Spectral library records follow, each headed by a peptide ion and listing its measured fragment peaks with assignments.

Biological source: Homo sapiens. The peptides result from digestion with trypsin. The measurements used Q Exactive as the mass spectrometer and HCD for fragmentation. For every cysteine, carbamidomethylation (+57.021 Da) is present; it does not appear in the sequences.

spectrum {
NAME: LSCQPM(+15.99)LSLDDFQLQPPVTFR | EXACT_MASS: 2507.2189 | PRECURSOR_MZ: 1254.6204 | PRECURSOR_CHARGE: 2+
| m/z (Th) | abundance [%] | Ion |
| :-: | :-: | :-: |
| 204.087 | 3 |  |
| 245.096 | 3 | PM(+15.99) internal |
| 289.097 | 5 | CQ internal |
| 322.188 | 1 | y2 |
| 343.143 | 3 | b3-H2O |
| 358.179 | 4 | PM(+15.99)L internal |
| 376.127 | 1 | SCQ internal |
| 378.181 | 3 |  |
| 423.235 | 7 | y3 |
| 489.211 | 3 | b4 |
| 619.355 | 5 | y5 |
| 673.325 | 3 | PM(+15.99)LSLD internal |
| 716.409 | 100 | y6 |
| 716.543 | 1 |  |
| 733.300 | 1 | b6 |
| 788.349 | 1 |  |
| 844.472 | 11 | y7 |
| 846.373 | 5 | b7 |
| 847.391 | 1 |  |
| 916.407 | 1 | b8-NH3 |
| 933.410 | 1 | b8 |
| 957.564 | 6 | y8 |
| 1002.994 | 1 |  |
| 1010.514 | 4 | y17^2 |
| 1012.001 | 1 |  |
| 1046.502 | 1 | b9 |
| 1066.032 | 1 | y18-NH3^2 |
| 1085.610 | 3 | y9 |
| 1194.559 | 1 |  |
| 1222.614 | 1 | prec-CH4SO^2 |
| 1232.673 | 4 | y10 |
| 1287.606 | 2 |  |
| 1304.610 | 4 |  |
| 1305.619 | 4 |  |
| 1347.719 | 4 | y11 |
| 1348.706 | 3 |  |
| 1462.744 | 8 | y12 |
| 1463.728 | 6 |  |
| 1553.711 | 1 |  |
| 1575.805 | 7 | y13 |
| 1662.854 | 11 | y14 |
| 1665.801 | 3 |  |
| 1683.782 | 1 |  |
| 1711.809 | 1 |  |
| 1729.838 | 3 |  |
| 1731.815 | 1 |  |
| 1774.799 | 2 | b15-H2O |
| 1775.898 | 6 | y15 |
| 1777.891 | 3 |  |
| 1792.827 | 3 | b15 |
| 1956.037 | 3 |  |
| 1957.045 | 5 |  |
| 1958.998 | 1 |  |
| 2020.031 | 6 | y17 |
| 2021.015 | 9 |  |
| 2023.035 | 3 |  |
}
Probability: 99%

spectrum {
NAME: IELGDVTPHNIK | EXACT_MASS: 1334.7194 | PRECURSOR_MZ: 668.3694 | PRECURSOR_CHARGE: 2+
| m/z (Th) | abundance [%] | Ion |
| :-: | :-: | :-: |
| 197.129 | 13 |  |
| 207.113 | 34 |  |
| 215.139 | 70 | a2 |
| 225.123 | 14 | b2-H2O |
| 228.134 | 12 |  |
| 235.107 | 41 |  |
| 240.098 | 46 |  |
| 242.150 | 43 |  |
| 243.134 | 100 | b2 |
| 248.161 | 9 |  |
| 249.159 | 10 |  |
| 258.109 | 49 |  |
| 286.139 | 14 | LGD internal |
| 288.203 | 11 |  |
| 329.184 | 12 |  |
| 348.192 | 11 |  |
| 357.177 | 35 |  |
| 359.029 | 12 |  |
| 374.242 | 15 | y3 |
| 434.216 | 11 |  |
| 462.249 | 12 | y8^2 |
| 479.724 | 9 |  |
| 504.255 | 16 |  |
| 511.300 | 12 | y4 |
| 540.266 | 10 |  |
| 547.305 | 24 | y10^2 |
| 560.278 | 9 |  |
| 563.263 | 21 |  |
| 602.821 | 10 | y11-H2O^2 |
| 608.353 | 81 | y5 |
| 637.317 | 17 |  |
| 641.311 | 10 |  |
| 661.328 | 23 |  |
| 678.287 | 24 |  |
| 709.403 | 37 | y6 |
| 712.355 | 18 |  |
| 724.348 | 10 |  |
| 749.325 | 71 |  |
| 776.353 | 32 |  |
| 808.471 | 22 | y7 |
| 809.486 | 10 |  |
| 811.384 | 48 |  |
| 827.380 | 35 |  |
| 834.415 | 11 |  |
| 848.394 | 55 |  |
| 868.426 | 12 |  |
| 910.456 | 16 |  |
| 923.500 | 22 | y8 |
| 930.448 | 10 |  |
| 947.495 | 10 |  |
| 959.430 | 21 |  |
| 961.418 | 9 |  |
| 963.491 | 8 | y9-NH3 |
| 976.453 | 61 |  |
| 978.434 | 58 |  |
| 980.522 | 71 | y9 |
| 983.480 | 10 |  |
| 990.441 | 53 |  |
| 1001.488 | 20 |  |
| 1007.507 | 24 |  |
| 1091.512 | 48 |  |
| 1093.603 | 68 | y10 |
| 1103.526 | 36 |  |
| 1174.570 | 11 |  |
}
Probability: 99%

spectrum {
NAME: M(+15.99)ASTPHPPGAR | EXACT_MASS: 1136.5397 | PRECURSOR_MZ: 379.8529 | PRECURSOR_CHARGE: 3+
| m/z (Th) | abundance [%] | Ion |
| :-: | :-: | :-: |
| 189.087 | 6 |  |
| 191.085 | 12 | a2 |
| 192.124 | 5 |  |
| 197.129 | 58 |  |
| 200.619 | 6 | y4^2 |
| 201.087 | 7 |  |
| 207.112 | 8 |  |
| 207.126 | 8 |  |
| 217.082 | 5 |  |
| 225.087 | 12 |  |
| 235.120 | 23 |  |
| 242.660 | 15 |  |
| 249.145 | 55 | y5^2 |
| 252.098 | 6 |  |
| 270.183 | 7 |  |
| 274.187 | 13 |  |
| 275.142 | 8 |  |
| 288.192 | 23 |  |
| 289.141 | 8 |  |
| 303.178 | 6 | y3 |
| 304.161 | 5 |  |
| 317.675 | 8 | y6^2 |
| 346.184 | 9 |  |
| 350.179 | 10 |  |
| 358.522 | 14 | prec-CH4SO^3 |
| 366.204 | 16 | y7^2 |
| 393.192 | 32 |  |
| 400.231 | 54 | y4 |
| 403.230 | 7 |  |
| 405.199 | 8 |  |
| 410.867 | 6 |  |
| 422.875 | 34 |  |
| 423.209 | 37 |  |
| 425.215 | 5 |  |
| 450.724 | 8 |  |
| 460.240 | 7 | y9^2 |
| 460.735 | 5 |  |
| 469.248 | 28 |  |
| 476.225 | 6 |  |
| 480.258 | 5 | y5-NH3 |
| 482.789 | 5 |  |
| 485.781 | 5 |  |
| 489.779 | 5 |  |
| 492.249 | 5 |  |
| 497.284 | 100 | y5 |
| 500.753 | 8 |  |
| 503.332 | 7 |  |
| 521.302 | 10 |  |
| 524.247 | 8 |  |
| 524.764 | 6 |  |
| 525.263 | 14 |  |
| 526.244 | 5 |  |
| 533.767 | 38 |  |
| 560.248 | 8 |  |
| 575.375 | 6 |  |
| 577.274 | 19 | b6-CH4SO |
| 589.281 | 8 |  |
| 598.289 | 28 |  |
| 598.791 | 29 |  |
| 630.281 | 5 |  |
| 633.808 | 8 |  |
| 634.333 | 10 |  |
| 684.369 | 7 |  |
| 731.398 | 9 | y7 |
}
Probability: 99%